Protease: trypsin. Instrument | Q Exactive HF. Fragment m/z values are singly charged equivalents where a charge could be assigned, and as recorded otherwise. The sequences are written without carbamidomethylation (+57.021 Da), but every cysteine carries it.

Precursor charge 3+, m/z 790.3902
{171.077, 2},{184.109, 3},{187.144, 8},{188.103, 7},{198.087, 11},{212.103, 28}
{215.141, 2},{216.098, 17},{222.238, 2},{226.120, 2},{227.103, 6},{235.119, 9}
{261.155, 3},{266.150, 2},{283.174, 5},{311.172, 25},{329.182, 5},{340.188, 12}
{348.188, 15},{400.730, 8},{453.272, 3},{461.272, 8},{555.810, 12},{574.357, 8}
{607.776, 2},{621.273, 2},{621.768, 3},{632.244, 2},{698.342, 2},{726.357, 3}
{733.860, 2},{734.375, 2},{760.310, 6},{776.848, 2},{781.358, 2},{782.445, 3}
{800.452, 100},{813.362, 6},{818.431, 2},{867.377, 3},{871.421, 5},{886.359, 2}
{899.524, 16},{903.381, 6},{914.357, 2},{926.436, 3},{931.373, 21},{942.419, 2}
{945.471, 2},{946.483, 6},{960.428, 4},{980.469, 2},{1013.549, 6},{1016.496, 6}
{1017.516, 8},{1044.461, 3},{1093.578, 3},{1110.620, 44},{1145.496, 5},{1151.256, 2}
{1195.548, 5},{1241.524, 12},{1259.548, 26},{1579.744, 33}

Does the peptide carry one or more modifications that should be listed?
Yes, list oxidation on M8.

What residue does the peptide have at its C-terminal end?
K = lysine.

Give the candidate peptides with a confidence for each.
- NTIPHYSM(ox)QGNPNVPELLSNK (confidence 99%)

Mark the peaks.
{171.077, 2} n/a,{184.109, 3} int. NP-CO,{187.144, 8} int. TI-CO,{188.103, 7} a2,{198.087, 11} b2-H2O,{212.103, 28} int. NP
{215.141, 2} int. TI,{216.098, 17} b2,{222.238, 2} n/a,{226.120, 2} n/a,{227.103, 6} int. PE,{235.119, 9} int. PH
{261.155, 3} y2,{266.150, 2} n/a,{283.174, 5} n/a,{311.172, 25} b3-H2O,{329.182, 5} b3,{340.188, 12} int. PEL
{348.188, 15} y3,{400.730, 8} y7++,{453.272, 3} int. PELL,{461.272, 8} y4,{555.810, 12} y10++,{574.357, 8} y5
{607.776, 2} n/a,{621.273, 2} b11-H2O++,{621.768, 3} b11-NH3++,{632.244, 2} n/a,{698.342, 2} n/a,{726.357, 3} b6
{733.860, 2} n/a,{734.375, 2} n/a,{760.310, 6} int. PHYSM(ox)Q,{776.848, 2} b14-NH3++,{781.358, 2} n/a,{782.445, 3} y7-H2O
{800.452, 100} y7,{813.362, 6} n/a,{818.431, 2} n/a,{867.377, 3} n/a,{871.421, 5} n/a,{886.359, 2} n/a
{899.524, 16} y8,{903.381, 6} n/a,{914.357, 2} n/a,{926.436, 3} n/a,{931.373, 21} n/a,{942.419, 2} b8-H2O
{945.471, 2} n/a,{946.483, 6} n/a,{960.428, 4} b8,{980.469, 2} n/a,{1013.549, 6} n/a,{1016.496, 6} n/a
{1017.516, 8} n/a,{1044.461, 3} n/a,{1093.578, 3} n/a,{1110.620, 44} y10,{1145.496, 5} b10,{1151.256, 2} n/a
{1195.548, 5} b11-CH4SO,{1241.524, 12} n/a,{1259.548, 26} b11,{1579.744, 33} n/a

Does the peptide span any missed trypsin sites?
Missed cleavages: none.

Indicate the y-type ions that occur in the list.
y2, y3, y4, y5, y7, y8 and y10.

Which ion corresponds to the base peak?
m/z 800.452 corresponds to y7, i.e. the last 7 residues (PELLSNK), charge 1+.